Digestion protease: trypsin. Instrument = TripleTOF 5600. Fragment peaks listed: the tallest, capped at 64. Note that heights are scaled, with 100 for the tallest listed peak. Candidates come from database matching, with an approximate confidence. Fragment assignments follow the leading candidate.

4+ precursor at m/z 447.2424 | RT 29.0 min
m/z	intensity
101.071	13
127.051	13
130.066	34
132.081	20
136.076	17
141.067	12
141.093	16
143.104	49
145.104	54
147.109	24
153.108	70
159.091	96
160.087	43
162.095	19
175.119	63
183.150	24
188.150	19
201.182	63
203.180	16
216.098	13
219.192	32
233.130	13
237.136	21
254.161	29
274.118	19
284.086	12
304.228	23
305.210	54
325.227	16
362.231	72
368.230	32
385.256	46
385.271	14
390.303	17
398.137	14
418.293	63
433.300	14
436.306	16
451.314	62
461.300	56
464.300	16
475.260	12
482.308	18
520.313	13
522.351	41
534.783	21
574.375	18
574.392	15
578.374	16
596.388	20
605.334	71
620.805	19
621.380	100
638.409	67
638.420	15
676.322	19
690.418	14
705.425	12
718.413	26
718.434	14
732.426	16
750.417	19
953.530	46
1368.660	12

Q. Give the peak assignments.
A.
| m/z | ion |
|---|---|
| 175.119 | y1 |
| 385.256 | y3 |
| 638.409 | y5 |
| 953.530 | y7 |
| 534.783 | y8^2 |
| 620.805 | y10^2 |
| 1368.660 | y11 |
| 418.293 | b1 |
| 718.413 | b4 |
| 368.230 | y3-NH3 |
| 621.380 | y5-NH3 |
| 750.417 | y6-NH3 |
| 676.322 | y11-NH3^2 |
| 390.303 | a1 |
| 464.300 | internal PRPL |
| 101.071 | imm(Q) |
| 159.091 | imm(W) |
| 305.210 | tag ion |

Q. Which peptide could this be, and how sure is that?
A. (+304.21)-IQGDDWEPRPLR, probability 0.99

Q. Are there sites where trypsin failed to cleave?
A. Zero.

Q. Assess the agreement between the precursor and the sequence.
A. The calculated m/z comes out at 447.2442, for an error of -4.0 ppm.